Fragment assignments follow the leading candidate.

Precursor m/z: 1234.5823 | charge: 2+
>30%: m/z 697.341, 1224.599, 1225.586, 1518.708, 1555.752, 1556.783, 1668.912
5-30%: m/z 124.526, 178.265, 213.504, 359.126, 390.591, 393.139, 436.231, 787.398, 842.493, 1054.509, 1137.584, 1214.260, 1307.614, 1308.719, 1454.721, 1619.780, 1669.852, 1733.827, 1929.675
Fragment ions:
mz,ion
436.231,y3 +FNR
697.341,y6 +GGF
1137.584,y10
1224.599,y11 +S
1518.708,y13 +FM(ox)
1619.780,y14 +T
393.139,b3 +YND
1454.721,y13-CH4SO
1225.586,p-H2O^2
Peptide: YNDELTLTFM(ox)SNNLVGGFFNR (90%)
PTMs: oxidation on M10
Molecular formula: C110H162N28O35S
Theoretical neutral mass: 2467.1478 Da
Precursor error: +0.9 ppm
Bonds covered: 7 of 20
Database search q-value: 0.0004

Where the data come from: Conditions of this sample: organism: Saccharomyces cerevisiae. Proteolysis: trypsin. Fragmented using HCD.